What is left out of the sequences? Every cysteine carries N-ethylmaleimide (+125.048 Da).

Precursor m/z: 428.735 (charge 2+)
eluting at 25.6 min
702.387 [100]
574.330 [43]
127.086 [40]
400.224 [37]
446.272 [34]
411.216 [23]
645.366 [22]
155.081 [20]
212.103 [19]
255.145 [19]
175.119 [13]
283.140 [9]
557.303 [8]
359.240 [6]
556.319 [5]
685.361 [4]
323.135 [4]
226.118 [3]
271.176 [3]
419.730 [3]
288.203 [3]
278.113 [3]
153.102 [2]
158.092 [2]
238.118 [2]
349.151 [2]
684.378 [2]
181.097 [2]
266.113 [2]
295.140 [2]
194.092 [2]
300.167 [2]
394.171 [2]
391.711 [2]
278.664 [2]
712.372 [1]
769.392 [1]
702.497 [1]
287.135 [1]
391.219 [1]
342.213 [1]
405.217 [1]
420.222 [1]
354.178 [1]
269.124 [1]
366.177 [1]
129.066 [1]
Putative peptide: GPGAQSALR [firm, 99%]
Chemical formula: C35H61N13O12 | Explained intensity: 89% | Cleavages seen: 8 of 8 | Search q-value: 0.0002 | Neutral mass: 855.455 Da | Stretches of unproven order: none
Labelled peaks:
175.12	y1+
288.20	y2+
359.24	y3+
446.27	y4+
574.33	y5+
645.37	y6+
702.39	y7+
400.22	y8++
155.08	b2+
212.10	b3+
283.14	b4+
158.09	y1-NH3+
271.18	y2-NH3+
342.21	y3-NH3+
556.32	y5-H2O+
557.30	y5-NH3+
278.66	y5-H2O++
684.38	y7-H2O+
685.36	y7-NH3+
391.22	y8-H2O++
391.71	y8-NH3++
194.09	b3-H2O+
394.17	b5-NH3+
127.09	a2+
255.15	a4+
419.73	precursor-H2O++
420.22	precursor-NH3++
129.07	int GA
226.12	int PGA
269.12	int AQS-H2O
287.14	int AQS
354.18	int PGAQ

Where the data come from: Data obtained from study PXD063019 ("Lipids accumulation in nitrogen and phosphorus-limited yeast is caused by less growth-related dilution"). Species listed for the study: Yarrowia lipolytica and Rhodotorula toruloides. Recorded for this sample: strain: IFO0880; material: cells; method: label-free data-dependent acquisition, Orbitrap Fusion Lumos. The digestion used trypsin. Fragmentation technique: HCD.